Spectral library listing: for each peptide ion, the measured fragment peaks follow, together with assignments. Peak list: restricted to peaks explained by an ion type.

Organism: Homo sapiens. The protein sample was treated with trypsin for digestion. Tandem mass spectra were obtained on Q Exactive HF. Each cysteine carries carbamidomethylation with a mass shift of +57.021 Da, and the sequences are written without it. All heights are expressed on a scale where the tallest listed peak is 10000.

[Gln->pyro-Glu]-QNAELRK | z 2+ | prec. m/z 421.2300
```text
101.107 -> 1031 Imm-K
102.055 -> 2167 Imm-E
112.087 -> 1141 Imm-R-NH3
129.102 -> 10000 y1-H2O
130.086 -> 4114 y1-NH3
147.113 -> 5439 y1
201.087 -> 1146 internal AE
226.082 -> 4858 b2
269.124 -> 1478 a3
297.120 -> 1647 b3
303.215 -> 1963 y2
308.692 -> 4294 y5^2
416.299 -> 6787 y3
527.332 -> 1470 y4-H2O
545.338 -> 4495 y4
616.377 -> 2407 y5
```
Conf.: 99%

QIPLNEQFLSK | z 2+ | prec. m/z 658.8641
```text
101.071 -> 282 a1
120.081 -> 984 Imm-F
129.103 -> 1470 y1-H2O
130.087 -> 376 y1-NH3
147.113 -> 1191 y1
183.149 -> 3228 internal IP-CO
211.145 -> 1432 internal IP
214.155 -> 10000 a2
216.131 -> 233 y2-H2O
224.139 -> 1511 b2-H2O
234.145 -> 1144 y2
242.150 -> 1738 b2
244.094 -> 318 internal NE
322.179 -> 229 b3-NH3
325.187 -> 1714 internal PLN
339.205 -> 281 b3
347.229 -> 508 y3
372.150 -> 360 internal NEQ
454.230 -> 966 internal PLNE
494.299 -> 843 y4
538.291 -> 1810 y9^2
582.289 -> 909 internal PLNEQ
622.357 -> 476 y5
729.357 -> 1160 internal PLNEQF
751.395 -> 534 y6
865.436 -> 3354 y7
978.521 -> 1500 y8
1075.580 -> 6025 y9
```
Conf.: 99%

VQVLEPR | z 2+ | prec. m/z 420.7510
```text
112.087 -> 386 Imm-R-NH3
158.093 -> 548 y1-NH3
175.119 -> 3843 y1
200.139 -> 542 a2
211.108 -> 2759 b2-NH3
228.135 -> 5249 b2
255.145 -> 2878 y2-NH3
272.171 -> 9395 y2
327.205 -> 306 b3
362.211 -> 2006 y6-H2O^2
401.214 -> 377 y3
514.298 -> 3552 y4
613.366 -> 10000 y5
724.404 -> 1808 y6-NH3
741.425 -> 1008 y6
```
Conf.: 99%